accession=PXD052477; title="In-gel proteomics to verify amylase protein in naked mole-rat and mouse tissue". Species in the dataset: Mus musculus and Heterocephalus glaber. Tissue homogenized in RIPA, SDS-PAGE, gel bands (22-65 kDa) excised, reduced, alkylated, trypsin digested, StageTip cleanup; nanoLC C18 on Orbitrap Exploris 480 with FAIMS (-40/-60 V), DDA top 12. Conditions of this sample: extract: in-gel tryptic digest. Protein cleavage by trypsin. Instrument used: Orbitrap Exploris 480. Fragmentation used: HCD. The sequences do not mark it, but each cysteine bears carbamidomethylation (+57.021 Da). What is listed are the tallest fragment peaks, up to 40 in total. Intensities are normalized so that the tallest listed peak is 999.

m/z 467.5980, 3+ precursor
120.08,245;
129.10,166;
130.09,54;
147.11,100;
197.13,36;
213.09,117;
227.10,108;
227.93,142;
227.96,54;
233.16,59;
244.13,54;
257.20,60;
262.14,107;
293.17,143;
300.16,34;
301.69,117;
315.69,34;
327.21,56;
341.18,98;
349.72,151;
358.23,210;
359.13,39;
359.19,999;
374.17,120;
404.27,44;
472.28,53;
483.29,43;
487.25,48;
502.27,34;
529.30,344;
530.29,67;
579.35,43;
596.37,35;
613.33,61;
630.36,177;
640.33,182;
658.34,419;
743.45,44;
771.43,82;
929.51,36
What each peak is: 147.11 y1 +K; 262.14 y2 +D; 359.19 y3 +P; 472.28 y4 +L; 529.30 y5 +G; 658.34 y6 +E; 771.43 y7 +L; 257.20 b2 +KK; 129.10 b2++; 483.29 b4 +PE; 630.36 b5 +F; 315.69 b5++; 743.45 b6 +L; 929.51 b8 +EG; 130.09 y1-NH3; 244.13 y2-H2O; 341.18 y3-H2O; 640.33 y6-H2O; 613.33 b5-NH3; 213.09 PD internal; 227.10 PE internal; 300.16 LEG internal; 374.17 PEF internal; 487.25 PEFL internal; 502.27 KPEF internal; 120.08 immonium F
Ranked matches:
  KKPEFLEGLPDK 99%
Modifications: none
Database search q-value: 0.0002
Residues whose order the peaks leave open: P3-E4